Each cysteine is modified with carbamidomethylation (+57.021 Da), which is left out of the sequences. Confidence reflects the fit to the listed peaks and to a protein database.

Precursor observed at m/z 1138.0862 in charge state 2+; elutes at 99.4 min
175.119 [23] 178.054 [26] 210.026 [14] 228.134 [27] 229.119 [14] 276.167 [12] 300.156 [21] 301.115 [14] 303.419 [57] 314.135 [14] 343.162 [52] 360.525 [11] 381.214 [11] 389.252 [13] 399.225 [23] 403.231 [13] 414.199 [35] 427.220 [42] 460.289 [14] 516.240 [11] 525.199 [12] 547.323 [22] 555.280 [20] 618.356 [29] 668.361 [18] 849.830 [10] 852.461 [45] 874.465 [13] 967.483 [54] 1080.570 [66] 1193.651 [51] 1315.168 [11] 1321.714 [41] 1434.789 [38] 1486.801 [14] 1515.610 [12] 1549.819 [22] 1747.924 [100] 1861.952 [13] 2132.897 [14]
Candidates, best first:
1. [Carbamyl]-AIDANPTDLQLLDSFASALTR (prob. 75%)
Measured neutral mass: 2274.158 Da
Explained peaks:
* 175.119 = y1+
* 228.134 = b2+
* 229.119 = internal ID
* 276.167 = y2+
* 300.156 = internal IDA
* 301.115 = internal DAN
* 314.135 = internal PTD
* 343.162 = b3+
* 389.252 = y3+
* 414.199 = b4+
* 427.220 = internal PTDL
* 460.289 = y4+
* 547.323 = y5+
* 555.280 = internal PTDLQ
* 618.356 = y6+
* 668.361 = internal PTDLQL
* 852.461 = y8+
* 874.465 = y16++
* 967.483 = y9+
* 1080.570 = y10+
* 1193.651 = y11+
* 1321.714 = y12+
* 1434.789 = y13+
* 1549.819 = y14+
* 1747.924 = y16+
* 1861.952 = y17+

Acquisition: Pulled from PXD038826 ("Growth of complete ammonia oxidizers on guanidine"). Species: Candidatus Nitrospira inopinata. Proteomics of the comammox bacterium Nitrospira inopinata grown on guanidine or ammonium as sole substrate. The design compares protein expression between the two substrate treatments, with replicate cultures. enzyme=trypsin. The peptide ions were fragmented by HCD; the mass spectrometer was Q Exactive HF.